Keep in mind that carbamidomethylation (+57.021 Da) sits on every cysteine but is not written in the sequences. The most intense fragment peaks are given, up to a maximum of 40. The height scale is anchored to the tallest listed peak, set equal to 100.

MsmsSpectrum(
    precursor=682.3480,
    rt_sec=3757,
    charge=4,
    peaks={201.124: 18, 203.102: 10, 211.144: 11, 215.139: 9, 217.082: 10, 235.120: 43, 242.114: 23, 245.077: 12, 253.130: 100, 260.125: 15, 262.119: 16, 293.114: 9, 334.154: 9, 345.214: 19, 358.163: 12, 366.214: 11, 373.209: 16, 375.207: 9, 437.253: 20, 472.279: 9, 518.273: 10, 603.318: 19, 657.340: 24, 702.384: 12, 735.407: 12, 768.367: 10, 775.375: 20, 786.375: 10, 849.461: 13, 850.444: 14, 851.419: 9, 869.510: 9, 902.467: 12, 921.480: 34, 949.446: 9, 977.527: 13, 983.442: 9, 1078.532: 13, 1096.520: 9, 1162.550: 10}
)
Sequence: TTGIVLDTGDGVTHTVPIYEGYALPH [90%]
Molecular formula: C123H188N30O40
Precursor error: +1.1 ppm
Matched intensity: 49%
Bonds covered: 10 of 25
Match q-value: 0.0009
Peptide ends: one end was not made by the enzyme
Peak identities: b_2+ = 203.102; y_2-H2O+ = 235.120; b_3-H2O+ = 242.114; y_2+ = 253.130; b_3+ = 260.125; a_4+ = 345.214; y_3+ = 366.214; b_4+ = 373.209; y_4+ = 437.253; b_5+ = 472.279; y_6+ = 657.340; y_7-H2O+ = 768.367; y_7+ = 786.375; y_8+ = 949.446

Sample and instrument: The sample was digested using trypsin. Fragmentation type: HCD.